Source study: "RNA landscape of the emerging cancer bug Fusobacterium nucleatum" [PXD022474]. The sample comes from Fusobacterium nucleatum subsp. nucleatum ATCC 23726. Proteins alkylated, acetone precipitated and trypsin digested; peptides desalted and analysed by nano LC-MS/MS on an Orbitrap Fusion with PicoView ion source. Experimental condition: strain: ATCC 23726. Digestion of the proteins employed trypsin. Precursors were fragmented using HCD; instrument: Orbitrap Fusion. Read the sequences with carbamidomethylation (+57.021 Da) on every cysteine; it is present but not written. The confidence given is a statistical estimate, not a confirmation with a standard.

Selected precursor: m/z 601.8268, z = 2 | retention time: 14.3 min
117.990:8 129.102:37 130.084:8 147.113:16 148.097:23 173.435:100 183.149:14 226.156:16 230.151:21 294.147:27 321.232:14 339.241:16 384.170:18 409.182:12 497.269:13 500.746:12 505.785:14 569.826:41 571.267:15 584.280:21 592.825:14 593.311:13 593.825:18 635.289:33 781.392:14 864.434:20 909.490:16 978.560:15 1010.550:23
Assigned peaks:
| m/z | ion |
|---|---|
| 147.11 | y1 |
| 294.15 | y2 |
| 409.18 | y3 |
| 226.16 | b2 |
| 339.24 | b3 |
| 909.49 | b8 |
| 129.10 | y1-18 |
| 130.08 | y1-17 |
| 230.15 | y2-64 |
| 1010.55 | y9-64 |
| 321.23 | b3-18 |
| 569.83 | prec-64^2+ |
| 592.83 | prec-18^2+ |
| 593.31 | prec-17^2+ |
Best match: KPIKTPEDM[+15.9949]K, 95%
Molecular formula: C52H91N13O17S
Matched intensity: 45%
From protein: Bacterial extracellular solute-binding protein, family 7 (HMPREF0397_0438, D5RB53)
Protein's organism: Fusobacterium nucleatum
Precursor neutral mass: 1201.639 Da
Order not fixed by the main ion series: K1-P2, K4-E7